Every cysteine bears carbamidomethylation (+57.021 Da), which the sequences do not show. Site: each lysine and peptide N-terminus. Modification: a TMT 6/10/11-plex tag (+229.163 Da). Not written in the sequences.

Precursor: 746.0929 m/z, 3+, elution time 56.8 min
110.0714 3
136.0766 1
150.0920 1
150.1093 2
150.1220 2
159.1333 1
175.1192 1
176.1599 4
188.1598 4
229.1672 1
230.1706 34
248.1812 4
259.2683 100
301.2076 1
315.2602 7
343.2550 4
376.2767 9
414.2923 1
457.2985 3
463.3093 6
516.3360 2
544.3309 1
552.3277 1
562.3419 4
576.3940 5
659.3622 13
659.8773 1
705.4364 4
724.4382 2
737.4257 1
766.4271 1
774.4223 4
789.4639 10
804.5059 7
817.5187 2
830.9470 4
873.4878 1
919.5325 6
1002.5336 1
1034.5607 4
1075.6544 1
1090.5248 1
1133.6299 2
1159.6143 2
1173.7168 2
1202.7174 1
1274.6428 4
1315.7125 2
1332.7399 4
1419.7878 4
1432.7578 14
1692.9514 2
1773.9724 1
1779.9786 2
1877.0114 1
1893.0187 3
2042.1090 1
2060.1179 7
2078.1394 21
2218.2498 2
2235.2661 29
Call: INSN(+0.98)SKVDDVELSK 99%
Chemical formula: C88[13C]12H169N20[15N]3O33 | Monoisotopic mass: 2235.2567 Da | Precursor mass error: +0.1 ppm | Bond coverage: 12 of 13 | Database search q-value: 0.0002 | From protein: ATP-dependent Clp protease ATP-binding subunit ClpX (clpX, P50866) | Position in protein: 96-109 | Taxon: Bacillus subtilis
Marked peaks:
| m/z | ion |
|---|---|
| 230.1706 | cleaved tag |
| 315.2602 | a1 |
| 343.2550 | b1 |
| 376.2767 | y1 |
| 457.2985 | b2 |
| 463.3093 | y2 |
| 516.3360 | a3 |
| 544.3309 | b3 |
| 552.3277 | b6^2+ |
| 576.3940 | y3 |
| 659.3622 | b4 |
| 705.4364 | y4 |
| 766.4271 | b10^2+ |
| 789.4639 | y10^2+ |
| 804.5059 | y5 |
| 830.9470 | b11^2+ |
| 919.5325 | y6 |
| 1034.5607 | y7 |
| 1133.6299 | y8 |
| 1202.7174 | b7 |
| 1692.9514 | y11 |
| 1773.9724 | b12 |
| 1779.9786 | y12 |
| 1877.0114 | y13-17 |

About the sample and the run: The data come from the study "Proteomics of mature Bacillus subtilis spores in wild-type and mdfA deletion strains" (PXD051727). Derived from Bacillus subtilis PY79. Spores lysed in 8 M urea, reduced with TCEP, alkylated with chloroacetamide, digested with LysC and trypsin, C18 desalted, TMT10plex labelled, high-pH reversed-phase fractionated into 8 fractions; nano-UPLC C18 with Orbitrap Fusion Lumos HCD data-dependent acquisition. Recorded for this sample: strain: PY79; material: mature spores; extract: high pH reversed-phase peptide fraction; fraction: 3. The peptides come from proteins digested with trypsin.